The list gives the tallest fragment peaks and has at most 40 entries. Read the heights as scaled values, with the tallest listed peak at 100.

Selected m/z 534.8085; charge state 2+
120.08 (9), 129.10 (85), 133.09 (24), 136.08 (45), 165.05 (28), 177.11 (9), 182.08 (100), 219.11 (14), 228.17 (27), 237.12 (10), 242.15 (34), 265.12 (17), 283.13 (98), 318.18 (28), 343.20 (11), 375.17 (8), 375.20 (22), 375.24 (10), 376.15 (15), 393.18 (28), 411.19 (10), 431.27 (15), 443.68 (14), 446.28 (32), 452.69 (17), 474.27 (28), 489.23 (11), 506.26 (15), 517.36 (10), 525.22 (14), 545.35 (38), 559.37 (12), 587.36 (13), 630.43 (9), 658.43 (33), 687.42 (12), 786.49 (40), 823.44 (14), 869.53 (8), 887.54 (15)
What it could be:
1. VKFAVLQTY [confident, 99%]
Modified residues: none
Chemical formula: C52H81N11O13
Calculated mass: 1067.6015 Da
Explained intensity: 66%
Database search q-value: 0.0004
Protein match: 4-hydroxyphenylpyruvate dioxygenase (HPD, P32754)
Position in protein: 131-139
Taxon: Homo sapiens
Precursor neutral mass: 1067.602 Da
Peaks accounted for:
120.08 9 imm F
129.10 85 none
133.09 24 none
136.08 45 imm Y
165.05 28 none
177.11 9 none
182.08 100 y1
219.11 14 internal-FA
228.17 27 b2
237.12 10 none
242.15 34 internal-LQ
265.12 17 y2-H2O
283.13 98 y2
318.18 28 internal-FAV
343.20 11 internal-LQT
375.17 8 none
375.20 22 none
375.24 10 b3
376.15 15 none
393.18 28 y3-H2O
411.19 10 y3
431.27 15 internal-FAVL
443.68 14 none
446.28 32 b4
452.69 17 none
474.27 28 none
489.23 11 none
506.26 15 y4-H2O
517.36 10 none
525.22 14 none
545.35 38 b5
559.37 12 none
587.36 13 none
630.43 9 a6
658.43 33 b6
687.42 12 none
786.49 40 b7
823.44 14 y7-H2O
869.53 8 b8-H2O
887.54 15 b8

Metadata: Taxonomy: Homo sapiens. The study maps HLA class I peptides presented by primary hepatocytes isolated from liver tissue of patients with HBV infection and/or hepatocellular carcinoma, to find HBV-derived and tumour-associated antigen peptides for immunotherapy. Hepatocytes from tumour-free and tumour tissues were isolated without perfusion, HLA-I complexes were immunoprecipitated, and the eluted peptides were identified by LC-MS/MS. Experimental condition: extract: HLA-I bound peptides (immunoprecipitation). A protease was not used on the sample before the peptides were measured. How were the spectra acquired? On Orbitrap Fusion Lumos, using HCD.